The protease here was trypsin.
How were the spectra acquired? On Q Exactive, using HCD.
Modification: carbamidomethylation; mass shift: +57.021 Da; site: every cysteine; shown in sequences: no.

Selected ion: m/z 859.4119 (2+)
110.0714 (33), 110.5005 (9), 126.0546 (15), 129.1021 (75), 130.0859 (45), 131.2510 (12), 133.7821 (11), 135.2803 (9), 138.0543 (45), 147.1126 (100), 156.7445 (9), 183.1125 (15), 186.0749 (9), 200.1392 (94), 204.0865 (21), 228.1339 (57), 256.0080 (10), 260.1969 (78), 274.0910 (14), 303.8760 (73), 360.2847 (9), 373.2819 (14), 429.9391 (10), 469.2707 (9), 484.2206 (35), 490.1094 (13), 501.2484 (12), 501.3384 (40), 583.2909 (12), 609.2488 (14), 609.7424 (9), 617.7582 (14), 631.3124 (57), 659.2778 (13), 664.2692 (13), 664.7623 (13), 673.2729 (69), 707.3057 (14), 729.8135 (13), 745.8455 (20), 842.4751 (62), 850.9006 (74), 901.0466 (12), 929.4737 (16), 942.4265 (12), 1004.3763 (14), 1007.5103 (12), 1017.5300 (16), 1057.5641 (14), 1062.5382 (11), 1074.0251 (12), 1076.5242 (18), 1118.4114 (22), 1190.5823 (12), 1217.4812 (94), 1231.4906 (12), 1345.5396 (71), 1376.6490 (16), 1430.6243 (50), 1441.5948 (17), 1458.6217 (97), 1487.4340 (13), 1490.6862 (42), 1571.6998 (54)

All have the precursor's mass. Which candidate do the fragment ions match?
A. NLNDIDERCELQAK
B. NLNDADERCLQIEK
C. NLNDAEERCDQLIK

Best fit: C
Matched b and y ion counts: 7 for A, 8 for B and 18 for C.

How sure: 99%
Assignments:
129.1021,y1-H2O
130.0859,y1-NH3
147.1126,y1
200.1392,a2
228.1339,b2
260.1969,y2
373.2819,y3
501.3384,y4
609.2488,b10^2
631.3124,y10^2
664.2692,b11-H2O^2
664.7623,b11-NH3^2
673.2729,b11^2
729.8135,b12^2
745.8455,y12^2
850.9006,prec-NH3^2
942.4265,b8
1190.5823,y9
1217.4812,b10
1345.5396,b11
1376.6490,y11
1430.6243,a12
1441.5948,b12-NH3
1458.6217,b12
1490.6862,y12
1571.6998,b13